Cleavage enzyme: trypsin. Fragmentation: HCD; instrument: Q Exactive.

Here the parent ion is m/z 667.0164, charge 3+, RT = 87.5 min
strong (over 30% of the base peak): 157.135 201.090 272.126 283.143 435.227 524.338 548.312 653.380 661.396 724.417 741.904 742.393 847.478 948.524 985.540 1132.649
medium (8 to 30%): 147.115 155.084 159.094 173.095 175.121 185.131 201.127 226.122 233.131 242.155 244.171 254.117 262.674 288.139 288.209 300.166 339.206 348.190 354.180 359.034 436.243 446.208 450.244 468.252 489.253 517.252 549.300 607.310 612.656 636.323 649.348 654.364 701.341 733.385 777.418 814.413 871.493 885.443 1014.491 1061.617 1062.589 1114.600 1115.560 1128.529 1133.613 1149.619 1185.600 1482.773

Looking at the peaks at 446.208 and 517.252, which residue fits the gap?
gap=71.044; residue=alanine (A); residue mass=71.037

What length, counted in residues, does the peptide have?
Peptide length = 18 residues.

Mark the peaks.
y6 = 724.417 | y13²⁺ = 741.904 | y5 = 653.380 | int PGQ = 283.143 | y8 = 985.540 | y4 = 524.338 | int PGQA = 354.180 | y7 = 871.493 | y1 = 175.121 | y10 = 1185.600 | y17³⁺ = 612.656 | y14²⁺ = 777.418 | b5 = 517.252 | b8 = 814.413 | b9 = 885.443 | y7²⁺ = 436.243 | y13-NH3²⁺ = 733.385 | a5 = 489.253 | b7 = 701.341 | b4 = 446.208 | b11 = 1128.529 | a2 = 233.131 | y13 = 1482.773 | b10 = 1014.491 | y4²⁺ = 262.674 | y2 = 288.209

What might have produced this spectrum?
  YPGQAPSLAENFAEHVLR (very high)